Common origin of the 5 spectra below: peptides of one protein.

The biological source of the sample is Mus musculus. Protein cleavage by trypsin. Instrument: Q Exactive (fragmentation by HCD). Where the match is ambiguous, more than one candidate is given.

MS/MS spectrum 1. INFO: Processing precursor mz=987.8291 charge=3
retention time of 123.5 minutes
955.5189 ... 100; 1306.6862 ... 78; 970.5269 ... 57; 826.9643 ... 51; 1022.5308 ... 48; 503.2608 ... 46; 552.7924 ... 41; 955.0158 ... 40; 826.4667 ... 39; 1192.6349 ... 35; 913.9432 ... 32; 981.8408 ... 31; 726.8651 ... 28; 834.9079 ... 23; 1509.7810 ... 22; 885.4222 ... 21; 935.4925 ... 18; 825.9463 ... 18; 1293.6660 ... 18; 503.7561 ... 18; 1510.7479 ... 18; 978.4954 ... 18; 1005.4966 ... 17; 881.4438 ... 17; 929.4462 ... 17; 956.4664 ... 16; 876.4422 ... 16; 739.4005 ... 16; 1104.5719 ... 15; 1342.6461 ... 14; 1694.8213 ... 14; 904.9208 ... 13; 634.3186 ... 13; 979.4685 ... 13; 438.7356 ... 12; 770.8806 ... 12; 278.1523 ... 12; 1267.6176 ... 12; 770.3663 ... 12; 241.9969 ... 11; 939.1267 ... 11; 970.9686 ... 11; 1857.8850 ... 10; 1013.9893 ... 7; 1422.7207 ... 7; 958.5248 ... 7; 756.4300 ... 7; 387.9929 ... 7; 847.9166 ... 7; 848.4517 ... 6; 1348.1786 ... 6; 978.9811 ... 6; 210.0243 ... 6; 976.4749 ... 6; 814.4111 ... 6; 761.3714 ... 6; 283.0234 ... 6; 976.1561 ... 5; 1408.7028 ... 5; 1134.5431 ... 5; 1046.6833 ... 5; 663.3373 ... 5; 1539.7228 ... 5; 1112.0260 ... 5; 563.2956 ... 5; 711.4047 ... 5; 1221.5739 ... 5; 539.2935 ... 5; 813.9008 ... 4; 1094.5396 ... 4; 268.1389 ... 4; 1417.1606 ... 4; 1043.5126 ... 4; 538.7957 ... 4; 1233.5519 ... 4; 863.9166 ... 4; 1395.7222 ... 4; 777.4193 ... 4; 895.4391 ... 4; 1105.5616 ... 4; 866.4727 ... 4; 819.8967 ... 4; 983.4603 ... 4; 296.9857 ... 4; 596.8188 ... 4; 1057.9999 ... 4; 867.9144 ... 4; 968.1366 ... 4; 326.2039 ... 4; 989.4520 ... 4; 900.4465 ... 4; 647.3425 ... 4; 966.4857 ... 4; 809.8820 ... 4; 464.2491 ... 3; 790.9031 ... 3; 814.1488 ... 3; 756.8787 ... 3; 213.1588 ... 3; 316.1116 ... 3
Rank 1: (pyro)-QRTGLSIHEVYGQSETGISSATLREMK, 0.99
Peak labels: y2 at 278.1523 | y4 at 563.2956 | y6 at 777.4193 | y7 at 848.4517 | y8 at 935.4925 | y9 at 1022.5308 | y11 at 1192.6349 | y11^2 at 596.8188 | y12 at 1293.6660 | y12^2 at 647.3425 | y13 at 1422.7207 | y14 at 1509.7810 | y16 at 1694.8213 | y16^2 at 847.9166 | y17 at 1857.8850 | y17^2 at 929.4462 | y18^2 at 978.9811 | y19^2 at 1043.5126 | y20^2 at 1112.0260 | b2 at 268.1389 | b5 at 539.2935 | b7 at 739.4005 | b8^2 at 438.7356 | b9 at 1005.4966 | b9^2 at 503.2608 | b10 at 1104.5719 | b10^2 at 552.7924 | b11 at 1267.6176 | b11^2 at 634.3186 | b13^2 at 726.8651 | b14 at 1539.7228 | b14^2 at 770.3663 | b15^2 at 834.9079 | b16^2 at 885.4222 | b17^2 at 913.9432 | b19^2 at 1013.9893 | b25^2 at 1342.6461 | b14-H2O^2 at 761.3714 | b17-H2O^2 at 904.9208 | b22-H2O^2 at 1134.5431 | precursor-H2O^3 at 981.8408

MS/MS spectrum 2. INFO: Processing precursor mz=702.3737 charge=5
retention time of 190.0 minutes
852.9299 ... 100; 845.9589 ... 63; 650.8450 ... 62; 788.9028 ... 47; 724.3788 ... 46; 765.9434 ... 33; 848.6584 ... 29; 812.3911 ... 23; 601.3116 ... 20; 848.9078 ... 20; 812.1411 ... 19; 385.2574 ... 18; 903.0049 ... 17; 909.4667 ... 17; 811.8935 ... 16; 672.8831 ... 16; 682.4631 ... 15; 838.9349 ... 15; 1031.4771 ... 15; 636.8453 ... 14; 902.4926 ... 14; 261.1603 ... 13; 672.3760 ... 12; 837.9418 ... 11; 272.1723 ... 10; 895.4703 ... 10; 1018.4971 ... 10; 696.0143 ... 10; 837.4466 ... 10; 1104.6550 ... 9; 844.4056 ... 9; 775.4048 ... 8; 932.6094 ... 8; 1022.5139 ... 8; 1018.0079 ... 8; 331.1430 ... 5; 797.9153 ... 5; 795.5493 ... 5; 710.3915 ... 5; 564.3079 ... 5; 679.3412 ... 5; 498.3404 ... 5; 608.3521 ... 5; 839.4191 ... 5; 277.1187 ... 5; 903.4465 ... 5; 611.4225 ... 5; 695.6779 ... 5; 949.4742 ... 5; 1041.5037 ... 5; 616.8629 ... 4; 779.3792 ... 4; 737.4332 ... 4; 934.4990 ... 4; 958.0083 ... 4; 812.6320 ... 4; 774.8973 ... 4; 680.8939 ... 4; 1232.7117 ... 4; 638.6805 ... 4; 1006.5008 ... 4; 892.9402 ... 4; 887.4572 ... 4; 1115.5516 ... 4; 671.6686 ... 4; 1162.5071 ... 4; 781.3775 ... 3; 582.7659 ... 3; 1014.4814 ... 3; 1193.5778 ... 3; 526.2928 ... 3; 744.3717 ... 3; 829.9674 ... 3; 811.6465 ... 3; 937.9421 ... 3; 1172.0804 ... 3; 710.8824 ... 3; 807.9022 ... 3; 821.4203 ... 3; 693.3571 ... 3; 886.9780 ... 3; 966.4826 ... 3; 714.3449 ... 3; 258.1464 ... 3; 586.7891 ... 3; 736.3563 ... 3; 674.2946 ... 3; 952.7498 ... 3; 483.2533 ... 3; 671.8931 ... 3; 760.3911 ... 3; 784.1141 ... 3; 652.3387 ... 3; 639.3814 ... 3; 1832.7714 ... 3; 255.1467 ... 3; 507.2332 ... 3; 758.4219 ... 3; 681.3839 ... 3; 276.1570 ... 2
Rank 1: LRDLTC(cam)RTANVFEQIC(cam)GLQQGDHLALILPR, 0.99
Peak labels: y2 at 272.1723 | y3 at 385.2574 | y4 at 498.3404 | y5 at 611.4225 | y6 at 682.4631 | y7 at 795.5493 | y8 at 932.6094 | y10 at 1104.6550 | y11 at 1232.7117 | y11^2 at 616.8629 | y12^2 at 680.8939 | y13^2 at 737.4332 | y14^2 at 765.9434 | y15^2 at 845.9589 | y15^3 at 564.3079 | y16^2 at 902.4926 | b10^2 at 601.3116 | b11^2 at 650.8450 | b12^2 at 724.3788 | b12^3 at 483.2533 | b13^2 at 788.9028 | b14^2 at 852.9299 | b15^2 at 909.4667 | b17^2 at 1018.0079 | b25^3 at 966.4826 | y2-NH3 at 255.1467 | y11-NH3^2 at 608.3521 | y12-NH3^2 at 672.3760 | y15-NH3^2 at 837.4466 | y17-NH3^2 at 958.0083 | internal FE at 277.1187 | internal IC(cam)G at 331.1430 | y12-NH3^2 13C at 672.8831 | y15-NH3^2 13C at 837.9418

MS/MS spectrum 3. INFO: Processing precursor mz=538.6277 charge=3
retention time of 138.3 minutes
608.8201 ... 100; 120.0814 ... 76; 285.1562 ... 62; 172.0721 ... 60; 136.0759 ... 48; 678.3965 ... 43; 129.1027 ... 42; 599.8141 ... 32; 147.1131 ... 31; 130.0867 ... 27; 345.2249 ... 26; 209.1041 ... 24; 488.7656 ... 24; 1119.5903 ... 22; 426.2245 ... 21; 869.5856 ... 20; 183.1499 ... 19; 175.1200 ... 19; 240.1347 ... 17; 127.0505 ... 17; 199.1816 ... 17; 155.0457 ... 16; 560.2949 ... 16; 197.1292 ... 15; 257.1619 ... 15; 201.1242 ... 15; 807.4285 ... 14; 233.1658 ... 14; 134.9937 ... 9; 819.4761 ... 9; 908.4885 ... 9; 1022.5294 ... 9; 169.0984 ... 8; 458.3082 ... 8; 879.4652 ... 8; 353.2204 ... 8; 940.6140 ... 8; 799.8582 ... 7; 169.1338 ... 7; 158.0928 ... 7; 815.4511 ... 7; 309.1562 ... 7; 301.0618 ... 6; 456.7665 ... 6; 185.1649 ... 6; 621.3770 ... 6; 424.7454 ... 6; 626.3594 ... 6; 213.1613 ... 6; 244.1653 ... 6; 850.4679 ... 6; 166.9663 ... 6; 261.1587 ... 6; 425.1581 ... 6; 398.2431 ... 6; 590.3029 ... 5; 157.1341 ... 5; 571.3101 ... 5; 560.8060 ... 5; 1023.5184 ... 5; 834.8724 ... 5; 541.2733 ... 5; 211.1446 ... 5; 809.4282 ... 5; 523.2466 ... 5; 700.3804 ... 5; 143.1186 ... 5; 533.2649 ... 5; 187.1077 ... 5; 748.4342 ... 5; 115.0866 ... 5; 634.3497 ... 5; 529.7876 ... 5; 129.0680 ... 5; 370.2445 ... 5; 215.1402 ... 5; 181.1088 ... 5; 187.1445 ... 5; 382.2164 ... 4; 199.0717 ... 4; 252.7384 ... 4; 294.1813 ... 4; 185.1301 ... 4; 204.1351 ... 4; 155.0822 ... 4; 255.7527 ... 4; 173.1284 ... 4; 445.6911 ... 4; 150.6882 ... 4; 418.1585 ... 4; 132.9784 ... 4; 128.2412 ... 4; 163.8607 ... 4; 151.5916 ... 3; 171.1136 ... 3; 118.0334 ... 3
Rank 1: GNILPPNTEGYIGIR, 0.99
Peak labels: y1 at 175.1200 | y3 at 345.2249 | y4 at 458.3082 | y5 at 621.3770 | y6 at 678.3965 | y8 at 908.4885 | y9 at 1022.5294 | y10 at 1119.5903 | y10^2 at 560.2949 | y11^2 at 608.8201 | b2 at 172.0721 | b3 at 285.1562 | b4 at 398.2431 | b8 at 807.4285 | y1-NH3 at 158.0928 | y11-H2O^2 at 599.8141 | b2-NH3 at 155.0457 | a3 at 257.1619 | a4 at 370.2445 | internal IG-CO at 143.1186 | internal IG at 171.1136 | internal LP-CO at 183.1499 | internal LP at 211.1446 | internal PPN at 309.1562 | immonium Y at 136.0759

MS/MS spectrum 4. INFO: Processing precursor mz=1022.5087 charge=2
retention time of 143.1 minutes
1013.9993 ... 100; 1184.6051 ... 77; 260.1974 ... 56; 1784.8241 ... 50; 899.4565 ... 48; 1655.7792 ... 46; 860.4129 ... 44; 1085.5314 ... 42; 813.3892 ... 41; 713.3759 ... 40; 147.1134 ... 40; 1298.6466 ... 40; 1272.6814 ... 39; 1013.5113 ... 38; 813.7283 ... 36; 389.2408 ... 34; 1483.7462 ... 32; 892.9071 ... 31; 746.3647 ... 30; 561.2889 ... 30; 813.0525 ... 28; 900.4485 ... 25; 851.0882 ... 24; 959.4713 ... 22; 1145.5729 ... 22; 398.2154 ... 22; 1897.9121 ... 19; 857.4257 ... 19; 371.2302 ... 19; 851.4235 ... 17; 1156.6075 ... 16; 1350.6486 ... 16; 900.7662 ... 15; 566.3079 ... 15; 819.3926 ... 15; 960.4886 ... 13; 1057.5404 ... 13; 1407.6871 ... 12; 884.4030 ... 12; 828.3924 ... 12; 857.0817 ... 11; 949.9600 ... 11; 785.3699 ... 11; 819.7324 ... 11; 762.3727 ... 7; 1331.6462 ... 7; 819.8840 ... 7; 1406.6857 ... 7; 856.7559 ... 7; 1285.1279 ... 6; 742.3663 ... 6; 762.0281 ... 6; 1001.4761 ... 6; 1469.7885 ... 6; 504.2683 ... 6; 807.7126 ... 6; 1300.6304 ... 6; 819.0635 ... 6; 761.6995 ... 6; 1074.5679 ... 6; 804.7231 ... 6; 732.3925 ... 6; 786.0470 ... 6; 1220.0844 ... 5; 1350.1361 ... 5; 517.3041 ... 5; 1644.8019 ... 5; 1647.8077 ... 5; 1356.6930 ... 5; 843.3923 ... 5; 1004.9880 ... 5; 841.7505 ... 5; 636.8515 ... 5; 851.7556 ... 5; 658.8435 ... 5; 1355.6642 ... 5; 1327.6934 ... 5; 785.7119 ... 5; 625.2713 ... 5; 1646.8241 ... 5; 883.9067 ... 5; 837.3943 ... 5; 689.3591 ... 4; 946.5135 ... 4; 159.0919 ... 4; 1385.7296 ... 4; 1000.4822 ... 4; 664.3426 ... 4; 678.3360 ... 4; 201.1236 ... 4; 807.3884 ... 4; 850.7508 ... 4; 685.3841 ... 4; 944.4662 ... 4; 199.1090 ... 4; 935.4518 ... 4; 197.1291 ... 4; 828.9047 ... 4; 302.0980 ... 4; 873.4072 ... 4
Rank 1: RGPSPAFWWVNGQGDEIK, 0.99
Peak labels: y1 at 147.1134 | y2 at 260.1974 | y3 at 389.2408 | y4 at 504.2683 | y5 at 561.2889 | y6 at 689.3591 | y7 at 746.3647 | y8 at 860.4129 | y9 at 959.4713 | y10 at 1145.5729 | y11 at 1331.6462 | y14 at 1646.8241 | y17^2 at 944.4662 | b4 at 398.2154 | b6 at 566.3079 | b7 at 713.3759 | b8 at 899.4565 | b9 at 1085.5314 | b10 at 1184.6051 | b11 at 1298.6466 | b12 at 1355.6642 | b12^2 at 678.3360 | b13 at 1483.7462 | b13^2 at 742.3663 | b15 at 1655.7792 | b15^2 at 828.3924 | b16 at 1784.8241 | b16^2 at 892.9071 | b17 at 1897.9121 | y3-H2O at 371.2302 | y8-NH3 at 843.3923 | y17-H2O^2 at 935.4518 | b14-NH3^2 at 762.3727 | b15-H2O^2 at 819.3926 | b15-NH3^2 at 819.8840 | b16-H2O^2 at 883.9067 | b16-NH3^2 at 884.4030 | a7 at 685.3841 | a9 at 1057.5404 | a10 at 1156.6075 | precursor-H2O^2 at 1013.5113 | precursor-NH3^2 at 1013.9993 | internal GDE at 302.0980 | immonium W at 159.0919

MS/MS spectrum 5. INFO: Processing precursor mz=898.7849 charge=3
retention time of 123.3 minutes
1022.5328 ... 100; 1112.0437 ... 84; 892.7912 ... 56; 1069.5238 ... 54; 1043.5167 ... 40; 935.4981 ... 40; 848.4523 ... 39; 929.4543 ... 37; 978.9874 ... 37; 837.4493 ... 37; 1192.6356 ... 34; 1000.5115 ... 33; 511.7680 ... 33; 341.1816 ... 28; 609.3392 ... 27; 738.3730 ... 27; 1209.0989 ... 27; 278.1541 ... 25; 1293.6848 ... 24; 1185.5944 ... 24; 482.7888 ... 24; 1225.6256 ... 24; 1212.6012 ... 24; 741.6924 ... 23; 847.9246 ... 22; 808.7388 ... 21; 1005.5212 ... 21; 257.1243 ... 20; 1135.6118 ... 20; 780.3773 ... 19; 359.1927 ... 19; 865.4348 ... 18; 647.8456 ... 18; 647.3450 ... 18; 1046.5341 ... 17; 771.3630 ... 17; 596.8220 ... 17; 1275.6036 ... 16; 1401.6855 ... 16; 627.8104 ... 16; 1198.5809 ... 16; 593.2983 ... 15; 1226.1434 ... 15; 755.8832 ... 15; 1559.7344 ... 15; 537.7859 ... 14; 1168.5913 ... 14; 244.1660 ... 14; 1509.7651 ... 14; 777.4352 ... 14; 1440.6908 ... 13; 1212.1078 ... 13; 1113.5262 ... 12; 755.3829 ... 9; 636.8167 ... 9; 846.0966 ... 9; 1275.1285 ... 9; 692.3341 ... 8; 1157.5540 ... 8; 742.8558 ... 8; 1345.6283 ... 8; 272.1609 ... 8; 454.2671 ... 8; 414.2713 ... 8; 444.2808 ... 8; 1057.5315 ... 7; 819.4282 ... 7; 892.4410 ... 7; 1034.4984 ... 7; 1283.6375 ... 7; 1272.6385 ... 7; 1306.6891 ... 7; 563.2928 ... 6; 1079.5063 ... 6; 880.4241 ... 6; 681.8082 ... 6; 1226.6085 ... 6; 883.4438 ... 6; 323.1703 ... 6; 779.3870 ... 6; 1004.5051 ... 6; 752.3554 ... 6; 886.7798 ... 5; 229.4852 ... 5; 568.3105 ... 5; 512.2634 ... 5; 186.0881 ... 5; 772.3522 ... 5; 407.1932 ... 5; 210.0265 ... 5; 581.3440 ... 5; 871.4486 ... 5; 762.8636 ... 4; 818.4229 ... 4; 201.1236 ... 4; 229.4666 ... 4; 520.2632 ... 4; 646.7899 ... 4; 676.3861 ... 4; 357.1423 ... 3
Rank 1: TGLSIHEVYGQSETGISSATLREMK, 0.99
Peak labels: y2 at 278.1541 | y3 at 407.1932 | y4 at 563.2928 | y5 at 676.3861 | y6 at 777.4352 | y8 at 935.4981 | y9 at 1022.5328 | y9^2 at 511.7680 | y10 at 1135.6118 | y10^2 at 568.3105 | y11 at 1192.6356 | y11^2 at 596.8220 | y12 at 1293.6848 | y12^2 at 647.3450 | y14 at 1509.7651 | y14^2 at 755.3829 | y16^2 at 847.9246 | y17^2 at 929.4543 | y18^2 at 978.9874 | y19^2 at 1043.5167 | y20^2 at 1112.0437 | y21^2 at 1168.5913 | y22^2 at 1212.1078 | y23^3 at 846.0966 | b3 at 272.1609 | b4 at 359.1927 | b6 at 609.3392 | b7 at 738.3730 | b8 at 837.4493 | b9 at 1000.5115 | b10 at 1057.5315 | b11 at 1185.5944 | b11^2 at 593.2983 | b12 at 1272.6385 | b12^2 at 636.8167 | b13 at 1401.6855 | b15 at 1559.7344 | b15^2 at 780.3773 | b17^2 at 880.4241 | b23^2 at 1209.0989 | y19-H2O^2 at 1034.4984 | b4-H2O at 341.1816 | b5-H2O at 454.2671 | b8-H2O at 819.4282 | b10-H2O^2 at 520.2632 | b12-H2O^2 at 627.8104 | b13-H2O^2 at 692.3341 | b14-H2O^2 at 742.8558 | b15-H2O^2 at 771.3630 | a3 at 244.1660 | a6 at 581.3440 | precursor-H2O^3 at 892.7912 | internal GQ at 186.0881 | internal LS at 201.1236 | y12^2 13C at 647.8456 | y14^2 13C at 755.8832 | y22^2 13C at 1212.6012

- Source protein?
  Acyl-coenzyme A synthetase ACSM1, mitochondrial (Acsm1, Q91VA0).

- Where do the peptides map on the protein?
  RGPSPAFWWVNGQGDEIK (64-81), LRDLTCRTANVFEQICGLQQGDHLALILPR (87-116), QRTGLSIHEVYGQSETGISSATLREMK (353-379), TGLSIHEVYGQSETGISSATLREMK (355-379), GNILPPNTEGYIGIR (401-415).

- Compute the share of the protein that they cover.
  Sequence coverage is 16% (90 of 573 residues).